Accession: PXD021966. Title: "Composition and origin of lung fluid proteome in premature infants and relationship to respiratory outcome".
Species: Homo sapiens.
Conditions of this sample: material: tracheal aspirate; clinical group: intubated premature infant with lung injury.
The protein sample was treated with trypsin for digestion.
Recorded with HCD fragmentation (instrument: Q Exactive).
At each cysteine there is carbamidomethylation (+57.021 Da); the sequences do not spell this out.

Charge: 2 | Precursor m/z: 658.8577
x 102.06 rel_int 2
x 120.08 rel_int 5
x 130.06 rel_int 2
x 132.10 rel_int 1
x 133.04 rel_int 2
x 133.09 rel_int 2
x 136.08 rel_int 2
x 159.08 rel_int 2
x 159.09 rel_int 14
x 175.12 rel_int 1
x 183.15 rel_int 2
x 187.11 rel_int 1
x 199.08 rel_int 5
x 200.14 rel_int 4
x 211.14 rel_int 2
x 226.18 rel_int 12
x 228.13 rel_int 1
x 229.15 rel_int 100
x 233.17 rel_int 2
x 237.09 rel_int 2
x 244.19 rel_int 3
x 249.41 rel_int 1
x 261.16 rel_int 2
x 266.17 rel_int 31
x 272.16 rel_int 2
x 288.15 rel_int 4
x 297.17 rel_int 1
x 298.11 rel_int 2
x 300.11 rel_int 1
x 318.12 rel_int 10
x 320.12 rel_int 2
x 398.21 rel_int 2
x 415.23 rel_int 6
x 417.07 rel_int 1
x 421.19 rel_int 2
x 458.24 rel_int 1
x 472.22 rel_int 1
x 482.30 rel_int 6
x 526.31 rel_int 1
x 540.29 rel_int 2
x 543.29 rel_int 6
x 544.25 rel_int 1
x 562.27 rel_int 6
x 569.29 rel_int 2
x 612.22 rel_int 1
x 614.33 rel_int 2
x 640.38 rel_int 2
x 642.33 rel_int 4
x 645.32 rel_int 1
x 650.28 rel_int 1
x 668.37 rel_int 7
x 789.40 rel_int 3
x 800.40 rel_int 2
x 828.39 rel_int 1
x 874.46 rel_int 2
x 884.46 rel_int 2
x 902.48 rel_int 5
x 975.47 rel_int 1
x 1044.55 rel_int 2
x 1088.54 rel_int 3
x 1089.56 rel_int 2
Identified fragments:
132.10 y1
229.15 y2
415.23 y3
261.16 b2
421.19 b3
789.40 b7
902.48 b8
211.14 y2-H2O
668.37 y6-H2O
884.46 b8-H2O
233.17 a2
272.16 int LTG
458.24 int TGLW
472.22 int CPLT
482.30 int PLTGL
120.08 imm. F
133.04 imm. C(cam)
159.09 imm. W
Proposed peptides:
* FICPLTGLWPI - 99%
PTMs: only the fixed ones; Formula: C65H97N13O14S; Monoisotopic mass: 1315.6999 Da; Error: +0.7 ppm; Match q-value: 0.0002; From protein: Beta-2-glycoprotein 1 (APOH, P02749); Position in protein: 64-74; Precursor neutral mass: 1315.701 Da; Specificity: one end was not made by the enzyme; Residues whose order the peaks leave open: F1-I2, P4-G7